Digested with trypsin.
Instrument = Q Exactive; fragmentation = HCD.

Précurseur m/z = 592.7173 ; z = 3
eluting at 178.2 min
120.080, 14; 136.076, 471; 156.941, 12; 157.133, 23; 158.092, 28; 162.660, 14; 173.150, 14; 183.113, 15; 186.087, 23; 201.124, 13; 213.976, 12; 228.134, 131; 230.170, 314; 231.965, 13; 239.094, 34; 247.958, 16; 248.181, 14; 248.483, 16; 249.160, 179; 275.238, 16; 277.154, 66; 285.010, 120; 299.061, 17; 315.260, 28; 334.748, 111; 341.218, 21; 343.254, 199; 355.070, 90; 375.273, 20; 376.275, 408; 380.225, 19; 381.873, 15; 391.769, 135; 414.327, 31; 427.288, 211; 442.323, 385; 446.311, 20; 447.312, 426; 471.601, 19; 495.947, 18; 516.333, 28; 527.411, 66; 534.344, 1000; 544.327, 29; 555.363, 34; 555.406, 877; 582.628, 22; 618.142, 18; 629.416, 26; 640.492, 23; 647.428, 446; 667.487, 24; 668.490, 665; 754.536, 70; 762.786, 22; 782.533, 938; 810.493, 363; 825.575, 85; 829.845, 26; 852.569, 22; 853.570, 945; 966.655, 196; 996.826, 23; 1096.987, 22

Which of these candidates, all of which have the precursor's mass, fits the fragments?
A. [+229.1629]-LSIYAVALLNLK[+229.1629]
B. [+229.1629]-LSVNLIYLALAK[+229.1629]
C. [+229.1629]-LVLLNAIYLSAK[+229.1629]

The answer is C.

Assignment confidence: 99%
Peak labels:
| m/z | ion |
|---|---|
| 136.076 | immonium Y |
| 158.092 | NA-CO internal |
| 183.113 | LS-H2O internal |
| 186.087 | NA internal |
| 201.124 | LS internal |
| 228.134 | LN internal |
| 230.170 | tag ion |
| 249.160 | IY-CO internal |
| 277.154 | IY internal |
| 315.260 | a1 |
| 341.218 | LLN internal |
| 343.254 | b1 |
| 376.275 | y1 |
| 414.327 | a2 |
| 442.323 | b2 |
| 447.312 | y2 |
| 516.333 | y3-H2O |
| 527.411 | a3 |
| 534.344 | y3 |
| 555.406 | b3 |
| 629.416 | y4-H2O |
| 640.492 | a4 |
| 647.428 | y4 |
| 668.490 | b4 |
| 754.536 | a5 |
| 782.533 | b5 |
| 810.493 | y5 |
| 825.575 | a6 |
| 853.570 | b6 |
| 966.655 | b7 |